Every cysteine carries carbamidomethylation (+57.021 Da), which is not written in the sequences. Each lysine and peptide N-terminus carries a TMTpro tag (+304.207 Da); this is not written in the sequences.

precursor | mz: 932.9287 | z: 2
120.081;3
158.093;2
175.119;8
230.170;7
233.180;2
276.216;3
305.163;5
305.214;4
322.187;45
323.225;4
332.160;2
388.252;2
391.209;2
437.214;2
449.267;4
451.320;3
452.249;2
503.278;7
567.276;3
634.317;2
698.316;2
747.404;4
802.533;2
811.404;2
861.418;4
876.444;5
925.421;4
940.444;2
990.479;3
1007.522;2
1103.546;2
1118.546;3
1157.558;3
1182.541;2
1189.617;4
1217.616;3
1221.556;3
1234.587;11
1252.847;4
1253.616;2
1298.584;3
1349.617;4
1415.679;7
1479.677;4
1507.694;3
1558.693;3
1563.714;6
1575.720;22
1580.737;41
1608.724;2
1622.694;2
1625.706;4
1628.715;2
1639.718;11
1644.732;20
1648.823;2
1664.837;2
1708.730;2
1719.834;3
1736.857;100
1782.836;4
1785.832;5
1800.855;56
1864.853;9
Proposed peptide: M[Oxidation]DMLENQVM[Oxidation]DFR - 99%
Monoisotopic mass: 1863.8490 Da; Error: -3.3 ppm; Matched intensity: 30%; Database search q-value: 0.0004; Organism: Python bivittatus; Neutral mass: 1863.843 Da
Annotation: y1 175.119, y2 322.187, y3 437.214, y7 925.421, y10 1298.584, b1 452.249, b2 567.276, b3 698.316, b4 811.404, b5 940.444, b7 1182.541, y1-NH3 158.093, y2-NH3 305.163, y7-CH4SO 861.418, y9-CH4SO 1103.546, y10-CH4SO 1234.587, y11-CH4SO 1349.617, b2-CH4SO 503.278, b3-CH4SO 634.317, b4-CH4SO 747.404, b5-CH4SO 876.444, b7-CH4SO 1118.546, b8-CH4SO 1217.616, b10-CH4SO 1479.677, prec 1864.853, immonium F 120.081, intact tag 305.214

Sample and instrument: The sample was taken from Python bivittatus. Experimental condition: material: heart ventricle tissue; mixed: pooled feeding timepoints (TMT multiplex). For digestion, trypsin was used. The instrument in this experiment was Q Exactive HF-X. These are deconvoluted peaks, so an ion of higher charge, the precursor included, can appear at its 1+ m/z.